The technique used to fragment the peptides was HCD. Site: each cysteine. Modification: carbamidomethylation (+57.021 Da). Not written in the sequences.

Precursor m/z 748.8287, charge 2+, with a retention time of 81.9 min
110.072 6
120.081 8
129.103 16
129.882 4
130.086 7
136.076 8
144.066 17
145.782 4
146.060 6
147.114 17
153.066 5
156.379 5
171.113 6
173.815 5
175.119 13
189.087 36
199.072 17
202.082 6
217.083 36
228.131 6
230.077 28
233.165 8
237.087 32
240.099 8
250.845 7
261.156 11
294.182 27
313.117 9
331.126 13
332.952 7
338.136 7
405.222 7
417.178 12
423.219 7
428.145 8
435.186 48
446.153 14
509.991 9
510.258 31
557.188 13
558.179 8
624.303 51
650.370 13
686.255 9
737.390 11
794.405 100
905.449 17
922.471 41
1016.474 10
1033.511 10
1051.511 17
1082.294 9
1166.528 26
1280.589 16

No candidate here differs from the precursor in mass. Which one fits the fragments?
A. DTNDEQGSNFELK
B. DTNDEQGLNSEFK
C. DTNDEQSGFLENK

Answer: B (DTNDEQGLNSEFK). How many b and y ions does each candidate match? 10 for A, 14 for B and 10 for C.

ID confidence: 99%
Ion assignments:
147.114,y1 +K
294.182,y2 +F
423.219,y3 +E
510.258,y4 +S
624.303,y5 +N
737.390,y6 +L
794.405,y7 +G
922.471,y8 +Q
1051.511,y9 +E
1166.528,y10 +D
1280.589,y11 +N
217.083,b2 +DT
331.126,b3 +N
446.153,b4 +D
129.103,y1-H2O
130.086,y1-NH3
905.449,y8-NH3
1033.511,y9-H2O
199.072,b2-H2O
313.117,b3-H2O
428.145,b4-H2O
557.188,b5-H2O
189.087,a2
171.113,internal GL
202.082,internal NS
230.077,internal ND
120.081,immonium F